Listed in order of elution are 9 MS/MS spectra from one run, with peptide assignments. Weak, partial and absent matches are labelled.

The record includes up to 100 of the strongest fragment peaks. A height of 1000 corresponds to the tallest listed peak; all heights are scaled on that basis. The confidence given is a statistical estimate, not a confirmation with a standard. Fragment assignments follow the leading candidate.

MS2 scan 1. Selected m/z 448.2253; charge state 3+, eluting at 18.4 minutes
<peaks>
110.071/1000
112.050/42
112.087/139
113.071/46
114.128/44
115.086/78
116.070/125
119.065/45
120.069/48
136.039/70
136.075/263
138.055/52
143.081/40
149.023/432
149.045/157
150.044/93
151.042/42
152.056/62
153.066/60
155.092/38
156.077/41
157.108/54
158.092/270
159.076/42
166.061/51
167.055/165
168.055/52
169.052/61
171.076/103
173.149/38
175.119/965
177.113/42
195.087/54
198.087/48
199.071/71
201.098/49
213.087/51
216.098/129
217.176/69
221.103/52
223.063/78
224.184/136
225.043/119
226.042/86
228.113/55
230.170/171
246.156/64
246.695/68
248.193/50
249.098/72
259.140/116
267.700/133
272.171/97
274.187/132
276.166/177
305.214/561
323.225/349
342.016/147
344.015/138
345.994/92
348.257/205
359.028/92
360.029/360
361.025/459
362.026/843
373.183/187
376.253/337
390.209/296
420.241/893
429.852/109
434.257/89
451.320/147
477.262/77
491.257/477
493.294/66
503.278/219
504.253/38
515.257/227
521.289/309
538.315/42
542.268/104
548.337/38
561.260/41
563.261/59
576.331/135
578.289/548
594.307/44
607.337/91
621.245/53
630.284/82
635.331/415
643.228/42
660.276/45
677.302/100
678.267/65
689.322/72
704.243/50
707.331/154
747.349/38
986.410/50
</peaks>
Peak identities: 175.119 (y1) | 276.166 (y2) | 390.209 (y3) | 491.257 (y4) | 578.289 (y5) | 707.331 (y6) | 420.241 (b1) | 521.289 (b2) | 635.331 (b3) | 157.108 (y1-H2O) | 158.092 (y1-NH3) | 259.140 (y2-NH3) | 373.183 (y3-NH3) | 561.260 (y5-NH3) | 689.322 (y6-H2O) | 503.278 (b2-H2O) | 747.349 (b4-NH3) | 493.294 (a2) | 607.337 (a3) | 112.087 (Imm-R-NH3) | 305.214 (whole tag)
ID: (tmtpro)-DTNESTNTR via the M+1 peak (0.99)

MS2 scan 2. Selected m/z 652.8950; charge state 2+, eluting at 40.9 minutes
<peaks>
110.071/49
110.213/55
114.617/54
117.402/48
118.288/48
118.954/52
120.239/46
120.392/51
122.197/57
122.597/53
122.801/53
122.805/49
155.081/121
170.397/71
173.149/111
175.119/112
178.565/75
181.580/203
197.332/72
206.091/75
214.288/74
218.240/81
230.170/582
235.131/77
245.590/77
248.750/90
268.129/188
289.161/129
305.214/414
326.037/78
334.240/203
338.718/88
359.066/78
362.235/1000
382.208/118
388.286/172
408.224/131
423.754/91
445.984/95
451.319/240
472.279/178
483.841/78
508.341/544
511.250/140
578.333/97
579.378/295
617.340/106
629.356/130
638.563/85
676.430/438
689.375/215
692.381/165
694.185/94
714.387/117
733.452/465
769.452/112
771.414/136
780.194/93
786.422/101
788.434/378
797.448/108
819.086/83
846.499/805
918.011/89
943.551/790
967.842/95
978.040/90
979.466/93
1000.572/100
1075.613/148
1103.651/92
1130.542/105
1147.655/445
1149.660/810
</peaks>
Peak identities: 451.319 (y1) | 508.341 (y2) | 579.378 (y3) | 676.430 (y4) | 338.718 (y4²⁺) | 733.452 (y5) | 846.499 (y6) | 423.754 (y6²⁺) | 943.551 (y7) | 472.279 (y7²⁺) | 362.235 (b1) | 629.356 (b4) | 797.448 (b6) | 334.240 (a1) | 769.452 (a6) | 155.081 (GP internal) | 268.129 (PP(ox)G internal) | 305.214 (whole tag)
ID: (tmtpro)-GPP(ox)GPAGK(tmtpro) (0.75); or anything else (0.25)

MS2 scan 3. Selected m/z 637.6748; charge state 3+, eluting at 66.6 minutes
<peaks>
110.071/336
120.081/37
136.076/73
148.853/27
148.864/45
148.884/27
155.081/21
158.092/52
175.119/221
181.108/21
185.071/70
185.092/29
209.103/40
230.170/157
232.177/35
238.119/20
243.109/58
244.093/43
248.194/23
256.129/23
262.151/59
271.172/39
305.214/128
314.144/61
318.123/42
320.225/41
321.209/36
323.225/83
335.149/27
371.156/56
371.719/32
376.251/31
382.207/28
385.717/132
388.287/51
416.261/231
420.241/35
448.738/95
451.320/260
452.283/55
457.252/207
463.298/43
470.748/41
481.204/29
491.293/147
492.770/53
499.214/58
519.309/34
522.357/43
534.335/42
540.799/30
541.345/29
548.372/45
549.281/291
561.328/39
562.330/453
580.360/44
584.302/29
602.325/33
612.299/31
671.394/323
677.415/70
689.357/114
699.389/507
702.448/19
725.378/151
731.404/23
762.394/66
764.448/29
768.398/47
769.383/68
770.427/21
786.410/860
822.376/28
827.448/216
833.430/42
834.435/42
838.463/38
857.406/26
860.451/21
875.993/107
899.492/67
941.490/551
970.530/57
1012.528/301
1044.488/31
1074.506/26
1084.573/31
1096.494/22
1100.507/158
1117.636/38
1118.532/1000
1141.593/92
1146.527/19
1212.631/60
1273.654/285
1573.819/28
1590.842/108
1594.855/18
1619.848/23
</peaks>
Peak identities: 175.119 (y1) | 416.261 (y3) | 602.325 (y5) | 689.357 (y6) | 786.410 (y7) | 899.492 (y8) | 970.530 (y9) | 1084.573 (y10) | 1141.593 (y11) | 1212.631 (y12) | 491.293 (b1) | 562.330 (b2) | 699.389 (b3) | 770.427 (b4) | 385.717 (b4²⁺) | 827.448 (b5) | 941.490 (b6) | 1012.528 (b7) | 158.092 (y1-NH3) | 768.398 (y7-H2O) | 769.383 (y7-NH3) | 463.298 (a1) | 534.335 (a2) | 671.394 (a3) | 181.108 (AH-CO internal) | 185.092 (PS internal) | 209.103 (AH internal) | 238.119 (PSA-H2O internal) | 243.109 (AGN internal) | 244.093 (DQ internal) | 256.129 (PSA internal) | 314.144 (AGNA internal) | 371.156 (PSAD internal) | 499.214 (PSADQ internal) | 612.299 (PSADQI internal) | 110.071 (Imm-H) | 305.214 (whole tag)
ID: (tmtpro)-WAHAGNAIPSADQIR (0.99)

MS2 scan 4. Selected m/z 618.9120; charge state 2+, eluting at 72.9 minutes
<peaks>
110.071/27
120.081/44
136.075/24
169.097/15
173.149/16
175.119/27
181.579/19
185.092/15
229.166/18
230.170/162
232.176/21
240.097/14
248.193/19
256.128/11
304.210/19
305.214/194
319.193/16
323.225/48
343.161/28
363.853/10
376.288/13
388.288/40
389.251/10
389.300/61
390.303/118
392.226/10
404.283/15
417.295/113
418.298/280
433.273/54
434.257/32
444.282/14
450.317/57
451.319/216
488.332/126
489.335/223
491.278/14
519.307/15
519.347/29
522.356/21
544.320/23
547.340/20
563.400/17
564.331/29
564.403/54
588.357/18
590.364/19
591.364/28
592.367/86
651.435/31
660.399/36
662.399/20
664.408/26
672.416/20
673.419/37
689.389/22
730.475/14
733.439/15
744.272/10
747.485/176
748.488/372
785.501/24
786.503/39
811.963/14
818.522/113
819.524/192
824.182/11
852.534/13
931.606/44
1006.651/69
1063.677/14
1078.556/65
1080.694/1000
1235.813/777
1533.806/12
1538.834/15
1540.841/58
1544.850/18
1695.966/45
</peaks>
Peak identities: no ion series assigned
ID: no reliable match

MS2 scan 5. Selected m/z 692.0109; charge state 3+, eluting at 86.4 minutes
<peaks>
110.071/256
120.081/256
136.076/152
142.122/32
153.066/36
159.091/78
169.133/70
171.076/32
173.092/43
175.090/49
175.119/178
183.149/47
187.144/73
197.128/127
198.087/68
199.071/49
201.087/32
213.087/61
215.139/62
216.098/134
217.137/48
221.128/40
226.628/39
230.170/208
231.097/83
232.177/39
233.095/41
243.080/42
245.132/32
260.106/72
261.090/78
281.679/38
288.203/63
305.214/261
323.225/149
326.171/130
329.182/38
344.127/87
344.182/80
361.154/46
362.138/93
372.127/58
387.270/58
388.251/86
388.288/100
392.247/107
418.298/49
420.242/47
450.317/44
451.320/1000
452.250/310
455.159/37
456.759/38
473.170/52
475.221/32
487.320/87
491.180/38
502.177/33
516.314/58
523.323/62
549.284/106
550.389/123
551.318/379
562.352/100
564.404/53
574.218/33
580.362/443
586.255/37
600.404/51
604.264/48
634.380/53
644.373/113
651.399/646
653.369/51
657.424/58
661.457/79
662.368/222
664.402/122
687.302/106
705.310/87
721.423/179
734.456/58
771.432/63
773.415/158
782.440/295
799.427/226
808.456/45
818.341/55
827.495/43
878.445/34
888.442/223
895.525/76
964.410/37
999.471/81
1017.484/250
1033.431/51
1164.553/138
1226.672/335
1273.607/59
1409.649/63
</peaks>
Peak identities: 451.320 (y1) | 580.362 (y2) | 651.399 (y3) | 782.440 (y4) | 895.525 (y5) | 215.139 (b2) | 344.182 (b3) | 475.221 (b4) | 604.264 (b5) | 705.310 (b6) | 964.410 (b8) | 562.352 (y2-H2O) | 281.679 (y2-H2O²⁺) | 197.128 (b2-H2O) | 326.171 (b3-H2O) | 586.255 (b5-H2O) | 687.302 (b6-H2O) | 818.341 (b7-H2O) | 1033.431 (b9-H2O) | 187.144 (a2) | 329.182 (SQL internal) | 344.127 (TEM-H2O internal) | 361.154 (TMQ internal) | 362.138 (TEM internal) | 491.180 (TEME internal) | 305.214 (whole tag)
ID: LTEMETMQSQLMAEK(tmtpro) (0.99)

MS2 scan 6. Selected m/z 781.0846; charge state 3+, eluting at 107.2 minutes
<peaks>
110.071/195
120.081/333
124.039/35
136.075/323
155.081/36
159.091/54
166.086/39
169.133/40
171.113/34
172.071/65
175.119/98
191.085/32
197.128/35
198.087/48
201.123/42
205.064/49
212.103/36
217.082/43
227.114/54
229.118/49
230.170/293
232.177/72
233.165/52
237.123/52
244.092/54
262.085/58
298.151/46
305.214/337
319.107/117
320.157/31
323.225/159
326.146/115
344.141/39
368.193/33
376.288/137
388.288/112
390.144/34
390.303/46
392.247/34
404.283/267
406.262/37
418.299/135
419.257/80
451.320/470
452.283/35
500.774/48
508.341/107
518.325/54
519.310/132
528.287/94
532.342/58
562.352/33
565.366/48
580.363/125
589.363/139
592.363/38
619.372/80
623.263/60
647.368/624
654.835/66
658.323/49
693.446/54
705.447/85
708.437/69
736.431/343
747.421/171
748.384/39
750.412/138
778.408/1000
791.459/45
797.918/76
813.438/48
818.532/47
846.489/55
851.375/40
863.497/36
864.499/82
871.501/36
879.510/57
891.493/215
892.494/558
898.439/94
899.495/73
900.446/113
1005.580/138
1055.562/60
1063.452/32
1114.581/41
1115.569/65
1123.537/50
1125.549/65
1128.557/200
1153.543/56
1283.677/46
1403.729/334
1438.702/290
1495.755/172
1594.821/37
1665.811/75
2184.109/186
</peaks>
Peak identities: 451.320 (y1) | 508.341 (y2) | 791.459 (y5) | 1055.562 (y7) | 528.287 (y7²⁺) | 1283.677 (y9) | 1495.755 (y11) | 748.384 (y11²⁺) | 1594.821 (y12) | 797.918 (y12²⁺) | 404.283 (b1) | 519.310 (b2) | 747.421 (b4) | 846.489 (b5) | 619.372 (y3-H2O) | 376.288 (a1) | 305.214 (whole tag)
ID: (tmtpro)-VDIDVPDLDIEGPEGK(tmtpro) with a sodium ion in place of a proton (+21.982 Da) (unlocalised) (0.90)
Another precursor seems to contribute: (tmtpro)-NLGFYTDQAFGELEK(tmtpro) (3+), giving 532.342 (b2) | 580.363 (y2) | 589.363 (b3) | 693.446 (y3) | 736.431 (b4) | 879.510 (y5) | 899.495 (b5) | 1115.569 (b7)

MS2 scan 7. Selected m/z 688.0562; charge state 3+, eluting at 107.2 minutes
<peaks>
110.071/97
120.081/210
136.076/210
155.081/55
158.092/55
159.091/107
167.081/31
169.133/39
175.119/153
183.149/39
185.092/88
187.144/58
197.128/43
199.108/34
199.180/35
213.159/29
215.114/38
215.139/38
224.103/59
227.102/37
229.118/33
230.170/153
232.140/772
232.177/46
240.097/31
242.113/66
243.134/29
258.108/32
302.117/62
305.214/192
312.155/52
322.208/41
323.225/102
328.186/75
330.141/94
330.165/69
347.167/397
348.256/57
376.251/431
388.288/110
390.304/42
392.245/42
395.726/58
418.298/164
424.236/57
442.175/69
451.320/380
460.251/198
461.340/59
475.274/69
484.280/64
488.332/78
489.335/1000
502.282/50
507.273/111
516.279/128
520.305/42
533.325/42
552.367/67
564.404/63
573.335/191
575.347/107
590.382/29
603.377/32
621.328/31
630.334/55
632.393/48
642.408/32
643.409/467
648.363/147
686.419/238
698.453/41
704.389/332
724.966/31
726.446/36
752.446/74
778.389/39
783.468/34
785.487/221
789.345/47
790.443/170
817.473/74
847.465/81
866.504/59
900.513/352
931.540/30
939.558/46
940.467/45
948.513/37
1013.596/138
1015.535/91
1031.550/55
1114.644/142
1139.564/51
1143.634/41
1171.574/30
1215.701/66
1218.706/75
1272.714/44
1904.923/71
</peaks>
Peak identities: 175.119 (y1) | 232.140 (y2) | 347.167 (y3) | 460.251 (y4) | 573.335 (y5) | 686.419 (y6) | 785.487 (y7) | 900.513 (y8) | 1013.596 (y9) | 1114.644 (y10) | 1215.701 (y11) | 1272.714 (y12) | 376.251 (b1) | 489.335 (b2) | 643.409 (b4) | 790.443 (b5) | 847.465 (b6) | 948.513 (b7) | 158.092 (y1-NH3) | 215.114 (y2-NH3) | 330.141 (y3-NH3) | 726.446 (b5-CH4SO) | 783.468 (b6-CH4SO) | 1031.550 (b8-H2O) | 348.256 (a1) | 461.340 (a2) | 155.081 (PG internal) | 187.144 (TI-CO internal) | 197.128 (TI-H2O internal) | 213.159 (VI internal) | 215.139 (TI internal) | 229.118 (ID internal) | 302.117 (PGM(ox) internal) | 312.155 (TID-H2O internal) | 328.186 (IDV internal) | 330.165 (TID internal) | 305.214 (whole tag)
ID: (tmtpro)-ALPGM(ox)GTTIDVILIN(deam)GR (0.99)

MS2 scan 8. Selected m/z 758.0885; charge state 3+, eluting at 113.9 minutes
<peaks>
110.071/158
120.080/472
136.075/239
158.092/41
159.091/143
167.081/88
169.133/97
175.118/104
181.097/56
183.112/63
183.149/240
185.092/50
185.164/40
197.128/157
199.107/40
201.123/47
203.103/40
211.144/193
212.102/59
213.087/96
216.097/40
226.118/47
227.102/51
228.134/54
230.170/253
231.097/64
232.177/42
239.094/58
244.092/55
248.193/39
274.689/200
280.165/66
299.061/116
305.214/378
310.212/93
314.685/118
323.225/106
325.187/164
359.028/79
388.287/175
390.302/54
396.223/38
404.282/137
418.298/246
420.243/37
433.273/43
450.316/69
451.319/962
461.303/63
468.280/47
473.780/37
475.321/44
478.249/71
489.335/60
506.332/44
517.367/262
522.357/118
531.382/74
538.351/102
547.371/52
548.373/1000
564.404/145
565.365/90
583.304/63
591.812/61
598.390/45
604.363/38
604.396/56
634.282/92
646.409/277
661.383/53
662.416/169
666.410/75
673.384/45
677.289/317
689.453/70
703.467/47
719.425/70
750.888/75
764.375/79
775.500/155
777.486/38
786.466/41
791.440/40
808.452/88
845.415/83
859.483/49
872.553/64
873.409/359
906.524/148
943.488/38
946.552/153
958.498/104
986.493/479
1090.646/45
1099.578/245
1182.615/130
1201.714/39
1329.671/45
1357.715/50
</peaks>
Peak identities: no ion series assigned
ID: not identified

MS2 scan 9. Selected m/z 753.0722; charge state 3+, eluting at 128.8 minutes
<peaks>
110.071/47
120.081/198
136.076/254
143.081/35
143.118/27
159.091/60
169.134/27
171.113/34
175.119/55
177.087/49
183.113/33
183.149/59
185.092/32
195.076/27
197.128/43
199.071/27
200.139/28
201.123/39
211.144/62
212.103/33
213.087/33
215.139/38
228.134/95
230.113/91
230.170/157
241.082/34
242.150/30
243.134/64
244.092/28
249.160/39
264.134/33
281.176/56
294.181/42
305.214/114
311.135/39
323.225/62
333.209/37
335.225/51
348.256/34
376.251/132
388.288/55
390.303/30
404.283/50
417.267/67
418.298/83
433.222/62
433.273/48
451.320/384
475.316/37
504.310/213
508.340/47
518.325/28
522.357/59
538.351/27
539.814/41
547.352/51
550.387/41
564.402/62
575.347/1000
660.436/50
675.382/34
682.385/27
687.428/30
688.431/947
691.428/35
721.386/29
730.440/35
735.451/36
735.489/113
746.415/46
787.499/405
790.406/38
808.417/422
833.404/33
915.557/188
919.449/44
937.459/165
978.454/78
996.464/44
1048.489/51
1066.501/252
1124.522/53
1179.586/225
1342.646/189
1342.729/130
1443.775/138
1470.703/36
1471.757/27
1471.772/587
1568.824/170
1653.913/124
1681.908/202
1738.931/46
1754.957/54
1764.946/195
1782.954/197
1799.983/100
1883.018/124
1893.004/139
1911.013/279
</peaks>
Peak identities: 177.087 (y2) | 1066.501 (y10) | 1179.586 (y11) | 1342.646 (y12) | 1470.703 (y13) | 376.251 (b1) | 504.310 (b2) | 575.347 (b3) | 688.431 (b4) | 787.499 (b5) | 915.557 (b6) | 1342.729 (b9) | 1471.772 (b10) | 1568.824 (b11) | 1681.908 (b12) | 1782.954 (b13) | 1911.013 (b14) | 230.113 (y3-H2O) | 1048.489 (y10-H2O) | 1764.946 (b13-H2O) | 1893.004 (b14-H2O) | 348.256 (a1) | 547.352 (a3) | 660.436 (a4) | 1443.775 (a10) | 1653.913 (a12) | 1754.957 (a13) | 1883.018 (a14) | 143.081 (AA internal) | 143.118 (VA-CO internal) | 171.113 (VA internal) | 183.149 (PL-CO internal) | 197.128 (LT-H2O internal) | 200.139 (VQ-CO internal) | 211.144 (PL internal) | 215.139 (LT internal) | 228.134 (VQ internal) | 242.150 (VAA internal) | 136.076 (Imm-Y) | 305.214 (whole tag)
ID: (tmtpro)-AQALVQYLEEPLTQVAAS with a sodium ion in place of a proton (+21.982 Da) (unlocalised) (0.90)

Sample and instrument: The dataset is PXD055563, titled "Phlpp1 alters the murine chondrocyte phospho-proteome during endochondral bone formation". The sample was prepared from Mus musculus. Conditions of this sample: material: chondrocytes; extract: total protein (unenriched); fraction: 06. Digest: trypsin. The experiment used Orbitrap Fusion Lumos as its mass spectrometer.